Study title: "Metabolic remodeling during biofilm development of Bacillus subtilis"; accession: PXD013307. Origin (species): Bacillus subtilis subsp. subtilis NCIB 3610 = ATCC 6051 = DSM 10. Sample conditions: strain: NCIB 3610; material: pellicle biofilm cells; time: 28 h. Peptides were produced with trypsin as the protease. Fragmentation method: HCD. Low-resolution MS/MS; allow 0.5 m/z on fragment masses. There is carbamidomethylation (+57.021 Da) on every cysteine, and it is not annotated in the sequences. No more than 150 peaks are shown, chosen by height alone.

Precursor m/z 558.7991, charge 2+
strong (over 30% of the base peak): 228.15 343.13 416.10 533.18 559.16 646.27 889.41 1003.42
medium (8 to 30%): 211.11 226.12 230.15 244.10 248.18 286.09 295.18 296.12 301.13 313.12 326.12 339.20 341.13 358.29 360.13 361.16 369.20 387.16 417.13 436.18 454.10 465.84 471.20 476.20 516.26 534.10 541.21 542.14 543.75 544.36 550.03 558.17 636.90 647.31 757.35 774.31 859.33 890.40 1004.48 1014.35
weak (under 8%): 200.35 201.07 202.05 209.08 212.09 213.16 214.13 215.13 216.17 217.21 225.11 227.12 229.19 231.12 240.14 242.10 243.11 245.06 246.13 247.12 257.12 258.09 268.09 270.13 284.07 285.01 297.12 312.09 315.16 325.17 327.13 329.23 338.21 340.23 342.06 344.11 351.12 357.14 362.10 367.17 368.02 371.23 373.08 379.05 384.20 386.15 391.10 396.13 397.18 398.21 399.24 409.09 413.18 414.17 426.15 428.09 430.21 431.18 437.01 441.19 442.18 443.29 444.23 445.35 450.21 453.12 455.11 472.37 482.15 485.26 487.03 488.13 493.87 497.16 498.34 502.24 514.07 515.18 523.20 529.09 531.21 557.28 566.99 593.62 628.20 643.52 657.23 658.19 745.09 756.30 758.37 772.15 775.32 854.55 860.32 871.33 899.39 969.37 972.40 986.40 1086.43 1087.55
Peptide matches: {"LNDQIGDLTK": "99%"}
Formula: C47H81N13O18
Calculated mass: 1115.5823 Da
Precursor error: +1.2 ppm
Backbone bonds with an ion: 8 of 9
Protein match: ESX secretion system protein YueB (yueB, O32101)
Protein positions: 605-614
Species: Bacillus subtilis
Stretches of unproven order: T9-K10
Interpreted peaks:
b2-NH3 211.11
b2 228.15
y2 248.18
b3-H2O 325.17
b3-NH3 326.12
b3 343.13
y3 361.16
y3 iso1 362.10
b4-H2O 453.12
b4-NH3 454.10
b4-NH3 iso1 455.11
b4 471.20
b4 iso1 472.37
y4 476.20
y5 533.18
y5 iso1 534.10
y6 646.27
y6 iso1 647.31
b7 756.30
y7-NH3 757.35
y7-NH3 iso1 758.37
y7 774.31
y7 iso1 775.32
y8 889.41
y8 iso1 890.40
y9-NH3 986.40
y9 1003.42
y9 iso1 1004.48